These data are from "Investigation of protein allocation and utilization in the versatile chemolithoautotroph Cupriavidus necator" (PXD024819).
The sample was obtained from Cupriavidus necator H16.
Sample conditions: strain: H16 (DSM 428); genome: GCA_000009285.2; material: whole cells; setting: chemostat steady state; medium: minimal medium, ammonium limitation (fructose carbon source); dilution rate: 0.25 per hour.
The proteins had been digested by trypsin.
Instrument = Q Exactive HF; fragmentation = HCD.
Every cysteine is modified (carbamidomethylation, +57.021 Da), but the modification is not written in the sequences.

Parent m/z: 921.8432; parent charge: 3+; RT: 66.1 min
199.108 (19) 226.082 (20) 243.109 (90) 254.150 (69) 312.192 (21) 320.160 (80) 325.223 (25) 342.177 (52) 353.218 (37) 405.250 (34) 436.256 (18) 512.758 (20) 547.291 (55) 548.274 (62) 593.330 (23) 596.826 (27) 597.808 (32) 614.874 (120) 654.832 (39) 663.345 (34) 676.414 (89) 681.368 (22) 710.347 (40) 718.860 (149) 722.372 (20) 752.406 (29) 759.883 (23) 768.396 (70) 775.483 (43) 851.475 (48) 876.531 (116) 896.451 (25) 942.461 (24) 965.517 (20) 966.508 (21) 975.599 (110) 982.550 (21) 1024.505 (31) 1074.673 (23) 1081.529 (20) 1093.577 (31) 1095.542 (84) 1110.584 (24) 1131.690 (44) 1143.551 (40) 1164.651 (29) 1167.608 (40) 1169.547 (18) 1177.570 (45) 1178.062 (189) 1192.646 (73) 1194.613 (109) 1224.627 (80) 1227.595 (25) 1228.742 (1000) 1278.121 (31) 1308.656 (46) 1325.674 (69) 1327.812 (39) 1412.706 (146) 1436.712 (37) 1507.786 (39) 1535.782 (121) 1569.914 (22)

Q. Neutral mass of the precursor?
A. 2762.508 Da [(m/z − 1.00728) × 3].

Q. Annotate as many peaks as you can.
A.
- 676.41: y6+
- 775.48: y7+ +V
- 876.53: y8+ +T
- 975.60: y9+ +V
- 1074.67: y10+ +V
- 1131.69: y11+ +G
- 1228.74: y12+ +P
- 614.87: y12++
- 1327.81: y13+ +V
- 1569.91: y15+ +NQ
- 896.45: b8+
- 1024.51: b9+ +Q
- 512.76: b9++
- 1095.54: b10+ +A
- 548.27: b10++
- 1194.61: b11+ +V
- 597.81: b11++
- 1308.66: b12+ +N
- 654.83: b12++
- 1436.71: b13+ +Q
- 718.86: b13++
- 1535.78: b14+ +V
- 768.40: b14++
- 710.35: b13-NH3++
- 759.88: b14-NH3++
- 1507.79: a14+
- 243.11: internal-NQ
- 254.15: internal-VPG
- 342.18: internal-VNQ
- 353.22: internal-VPGV
- 681.37: internal-PRGLEQ

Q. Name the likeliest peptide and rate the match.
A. IDDPRGLEQAVNQVPGVVTVGLFALR, probability 0.99

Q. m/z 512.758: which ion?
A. m/z 512.758 = b9++; the first 9 residues (IDDPRGLEQ), charge 2+.